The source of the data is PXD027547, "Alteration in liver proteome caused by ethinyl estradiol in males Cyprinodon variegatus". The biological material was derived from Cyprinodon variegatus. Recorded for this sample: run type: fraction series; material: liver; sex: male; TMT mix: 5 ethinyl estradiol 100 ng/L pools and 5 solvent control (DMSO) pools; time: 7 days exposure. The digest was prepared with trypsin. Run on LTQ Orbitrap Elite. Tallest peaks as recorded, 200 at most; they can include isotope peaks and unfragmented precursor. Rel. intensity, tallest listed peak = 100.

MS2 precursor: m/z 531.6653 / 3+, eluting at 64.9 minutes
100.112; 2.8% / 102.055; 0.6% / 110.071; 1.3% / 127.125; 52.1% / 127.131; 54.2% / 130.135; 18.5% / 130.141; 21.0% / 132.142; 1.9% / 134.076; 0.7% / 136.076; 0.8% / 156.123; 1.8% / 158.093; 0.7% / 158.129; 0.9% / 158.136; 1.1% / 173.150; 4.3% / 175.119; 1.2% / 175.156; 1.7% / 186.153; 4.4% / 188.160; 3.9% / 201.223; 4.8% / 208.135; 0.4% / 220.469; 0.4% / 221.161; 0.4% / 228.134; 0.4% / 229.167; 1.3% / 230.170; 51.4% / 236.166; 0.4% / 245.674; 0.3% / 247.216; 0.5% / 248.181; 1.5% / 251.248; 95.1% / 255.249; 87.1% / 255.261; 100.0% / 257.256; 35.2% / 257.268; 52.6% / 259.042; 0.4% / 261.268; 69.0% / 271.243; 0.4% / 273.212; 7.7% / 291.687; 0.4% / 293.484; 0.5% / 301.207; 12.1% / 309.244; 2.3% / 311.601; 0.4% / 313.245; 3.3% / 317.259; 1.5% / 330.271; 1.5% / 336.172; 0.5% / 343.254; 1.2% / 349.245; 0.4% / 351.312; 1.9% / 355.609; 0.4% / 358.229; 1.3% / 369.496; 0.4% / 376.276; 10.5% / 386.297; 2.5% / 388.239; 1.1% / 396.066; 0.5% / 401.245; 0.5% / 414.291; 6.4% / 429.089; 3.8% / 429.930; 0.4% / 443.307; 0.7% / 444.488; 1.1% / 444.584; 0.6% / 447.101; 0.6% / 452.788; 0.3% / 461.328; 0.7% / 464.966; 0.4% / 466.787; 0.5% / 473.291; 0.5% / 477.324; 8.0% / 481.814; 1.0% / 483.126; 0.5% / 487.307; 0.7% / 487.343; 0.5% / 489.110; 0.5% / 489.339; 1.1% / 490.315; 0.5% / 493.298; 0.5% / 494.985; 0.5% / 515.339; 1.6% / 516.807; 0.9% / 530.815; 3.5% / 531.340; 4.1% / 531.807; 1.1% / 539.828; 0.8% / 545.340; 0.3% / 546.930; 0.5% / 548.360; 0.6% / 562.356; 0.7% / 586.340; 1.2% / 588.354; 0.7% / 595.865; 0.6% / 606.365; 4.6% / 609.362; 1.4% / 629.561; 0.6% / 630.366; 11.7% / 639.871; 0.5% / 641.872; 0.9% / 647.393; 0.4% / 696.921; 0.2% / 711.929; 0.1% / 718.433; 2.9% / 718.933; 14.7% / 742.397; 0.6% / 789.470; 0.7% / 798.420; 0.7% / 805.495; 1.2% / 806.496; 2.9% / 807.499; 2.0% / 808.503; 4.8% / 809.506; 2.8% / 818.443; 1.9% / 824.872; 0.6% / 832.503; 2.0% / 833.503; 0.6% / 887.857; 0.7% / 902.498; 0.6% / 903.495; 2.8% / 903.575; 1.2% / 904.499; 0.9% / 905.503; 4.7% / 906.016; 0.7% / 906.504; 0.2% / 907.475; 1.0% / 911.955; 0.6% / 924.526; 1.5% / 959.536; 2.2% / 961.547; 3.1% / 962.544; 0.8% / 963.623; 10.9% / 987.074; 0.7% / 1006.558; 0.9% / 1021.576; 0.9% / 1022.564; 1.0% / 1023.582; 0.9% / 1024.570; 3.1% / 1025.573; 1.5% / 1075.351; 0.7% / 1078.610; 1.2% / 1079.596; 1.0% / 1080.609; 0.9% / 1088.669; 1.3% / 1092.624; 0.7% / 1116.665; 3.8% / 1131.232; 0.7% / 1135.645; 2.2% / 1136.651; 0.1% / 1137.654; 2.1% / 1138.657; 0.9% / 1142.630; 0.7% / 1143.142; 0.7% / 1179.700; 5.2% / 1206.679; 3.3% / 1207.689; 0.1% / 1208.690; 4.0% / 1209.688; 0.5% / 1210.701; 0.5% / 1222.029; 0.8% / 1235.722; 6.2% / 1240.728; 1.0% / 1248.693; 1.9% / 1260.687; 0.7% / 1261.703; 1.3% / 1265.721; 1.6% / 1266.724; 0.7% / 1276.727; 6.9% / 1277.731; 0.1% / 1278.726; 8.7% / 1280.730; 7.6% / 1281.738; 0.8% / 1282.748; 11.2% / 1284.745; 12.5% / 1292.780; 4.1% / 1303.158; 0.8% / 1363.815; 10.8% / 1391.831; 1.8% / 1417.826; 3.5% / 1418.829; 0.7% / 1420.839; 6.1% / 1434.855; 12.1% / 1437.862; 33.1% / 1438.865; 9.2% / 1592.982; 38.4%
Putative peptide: [TMT6plex]-ALTDK[TMT6plex]ETK[TMT6plex] (fairly confident, 90%)
Monoisotopic mass: 1591.9754 Da
Precursor error: -0.8 ppm
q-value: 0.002
Source protein: Parvalbumin (A0A3Q2D059)
Protein positions: 76-83
Precursor neutral mass: 1591.974 Da
Order not fixed by the main ion series: none
Annotated peaks: 376.276 is y(1), 477.324 is y(2), 606.365 is y(3), 963.623 is y(4), 539.828 is y(5)++, 1179.700 is y(6), 1292.780 is y(7), 301.207 is b(1), 414.291 is b(2), 515.339 is b(3), 630.366 is b(4), 1116.665 is b(6), 609.362 is b(7)++, 588.354 is y(3)-H2O, 273.212 is a(1), 386.297 is a(2), 487.343 is a(3), 1088.669 is a(6), 1592.982 is precursor, 102.055 is imm(E), 230.170 is intact tag, 127.125 is reporter ion, 127.131 is reporter ion, 130.135 is reporter ion, 130.141 is reporter ion